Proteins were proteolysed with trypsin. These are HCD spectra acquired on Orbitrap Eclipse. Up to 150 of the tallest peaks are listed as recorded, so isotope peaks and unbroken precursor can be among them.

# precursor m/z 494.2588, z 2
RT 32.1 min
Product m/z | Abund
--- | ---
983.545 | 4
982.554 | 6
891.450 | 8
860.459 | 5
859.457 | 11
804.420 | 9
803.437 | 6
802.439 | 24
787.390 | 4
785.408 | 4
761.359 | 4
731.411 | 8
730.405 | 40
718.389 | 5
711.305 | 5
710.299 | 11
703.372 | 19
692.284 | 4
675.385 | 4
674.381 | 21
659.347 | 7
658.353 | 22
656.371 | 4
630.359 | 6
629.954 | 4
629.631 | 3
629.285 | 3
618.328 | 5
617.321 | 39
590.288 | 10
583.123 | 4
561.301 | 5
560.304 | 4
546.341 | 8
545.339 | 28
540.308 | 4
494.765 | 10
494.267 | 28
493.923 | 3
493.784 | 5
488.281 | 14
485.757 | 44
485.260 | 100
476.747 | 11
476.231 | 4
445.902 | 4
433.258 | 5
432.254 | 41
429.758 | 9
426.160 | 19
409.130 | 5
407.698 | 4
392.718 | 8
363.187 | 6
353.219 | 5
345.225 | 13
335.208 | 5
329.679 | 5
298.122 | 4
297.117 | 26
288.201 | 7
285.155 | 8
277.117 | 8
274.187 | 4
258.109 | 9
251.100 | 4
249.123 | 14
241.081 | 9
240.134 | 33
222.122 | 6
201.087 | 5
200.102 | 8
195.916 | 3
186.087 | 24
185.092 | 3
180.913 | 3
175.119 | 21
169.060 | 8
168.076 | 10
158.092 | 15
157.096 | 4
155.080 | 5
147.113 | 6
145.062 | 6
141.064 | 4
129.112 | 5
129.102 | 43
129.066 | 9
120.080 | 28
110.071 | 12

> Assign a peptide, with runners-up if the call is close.
QGQELSAVR - 0.90

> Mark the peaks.
y1 = 175.119; y2 = 274.187; y3 = 345.225; y4 = 432.254; y5 = 545.339; y6 = 674.381; y7 = 802.439; y8 = 859.457; b2 = 186.087; y6-H2O = 656.371; y7-NH3 = 785.408; y7-H2O^2+ = 392.718; b2-H2O = 168.076; b2-NH3 = 169.060; b3-NH3 = 297.117; b4-NH3 = 426.160; a2 = 158.092; p-H2O^2+ = 485.260; int QE = 258.109; R immonium = 129.112; b3-NH3 isotope = 298.122; y4 isotope = 433.258; p-H2O^2+ isotope = 485.757; y5 isotope = 546.341; y6 isotope = 675.385; y7 isotope = 803.437; y8 isotope = 860.459

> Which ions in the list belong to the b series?
b2.

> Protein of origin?
UBX domain-containing protein 1 (LOC113830638, A0A061IF88), residues 127 to 135.

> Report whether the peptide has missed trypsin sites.
The peptide contains none.

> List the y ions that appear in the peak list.
y1, y2, y3, y4, y5, y6, y7 and y8.